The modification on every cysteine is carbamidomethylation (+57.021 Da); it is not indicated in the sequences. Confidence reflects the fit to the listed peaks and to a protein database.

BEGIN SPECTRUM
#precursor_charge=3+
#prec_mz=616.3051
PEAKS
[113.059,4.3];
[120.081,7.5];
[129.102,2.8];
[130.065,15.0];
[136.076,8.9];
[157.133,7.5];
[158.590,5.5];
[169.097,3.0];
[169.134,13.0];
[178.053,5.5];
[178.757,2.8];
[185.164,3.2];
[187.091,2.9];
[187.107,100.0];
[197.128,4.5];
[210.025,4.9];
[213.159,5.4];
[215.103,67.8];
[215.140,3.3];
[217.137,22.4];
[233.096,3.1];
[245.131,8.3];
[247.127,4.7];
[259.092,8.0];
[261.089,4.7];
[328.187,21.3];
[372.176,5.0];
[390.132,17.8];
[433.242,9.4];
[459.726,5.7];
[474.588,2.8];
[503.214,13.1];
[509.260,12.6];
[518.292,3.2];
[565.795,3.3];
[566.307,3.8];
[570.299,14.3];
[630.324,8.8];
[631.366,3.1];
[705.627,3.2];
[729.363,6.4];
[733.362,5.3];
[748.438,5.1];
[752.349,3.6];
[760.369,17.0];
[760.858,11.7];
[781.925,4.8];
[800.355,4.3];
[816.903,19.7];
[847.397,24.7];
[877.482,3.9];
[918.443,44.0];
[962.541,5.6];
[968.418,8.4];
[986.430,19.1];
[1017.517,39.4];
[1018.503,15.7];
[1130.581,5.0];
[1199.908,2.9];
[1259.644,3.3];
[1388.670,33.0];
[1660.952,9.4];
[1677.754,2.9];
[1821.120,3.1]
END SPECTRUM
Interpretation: DVLMEEIVANYHANTK, high, 99%
Molecular formula: C80H127N21O27S; Monoisotopic mass: 1845.8931 Da; Mass error: +0.2 ppm; Share of listed intensity explained: 72%; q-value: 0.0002; Protein: Phosphate acetyltransferase (pta, P0A9M8); Residues: 85-100; Protein's organism: Escherichia coli; Measured neutral mass: 1845.893 Da; Stretches of unproven order: D1-V2, A13-K16
Interpreted peaks:
433.242,y(4)
570.299,y(5) +H
733.362,y(6) +Y
847.397,y(7) +N
918.443,y(8) +A
459.726,y(8)^2
1017.517,y(9) +V
509.260,y(9)^2
1130.581,y(10) +I
565.795,y(10)^2
1259.644,y(11) +E
630.324,y(11)^2
1388.670,y(12) +E
760.369,y(13)^2 +M
816.903,y(14)^2 +L
215.103,b(2) +DV
328.187,b(3) +L
129.102,y(1)-18
187.107,a(2)
185.164,internal VL-28
213.159,internal VL
217.137,internal LM-28
233.096,internal ME-28
245.131,internal LM
259.092,internal EE
261.089,internal ME
372.176,internal EEI
390.132,internal MEE
503.214,internal LMEE
136.076,immonium Y

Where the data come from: In terms of species, the sample is from Escherichia coli. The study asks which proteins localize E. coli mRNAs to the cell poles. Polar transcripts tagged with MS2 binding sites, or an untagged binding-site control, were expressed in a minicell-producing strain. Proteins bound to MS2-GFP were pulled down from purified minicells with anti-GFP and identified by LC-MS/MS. Minicells purified and lysed; anti-GFP pull-down of MS2-GFP-bound mRNA-protein complexes; on-bead trypsin digestion, C18 stage tips; nano-UPLC (Easy-nLC1000) 240-min gradient on Q Exactive Plus, HCD; MaxQuant/Perseus analysis. The sample: strain: chi1488 (minicell-producing); material: minicells (cell poles); extract: anti-GFP pull-down of MS2-GFP-bound RNA, on-bead tryptic digest. Protease for the digest: trypsin. Spectra were acquired on Q Exactive Plus. The peak lists were processed by MaxQuant, which moves fragments of known charge to their 1+ m/z.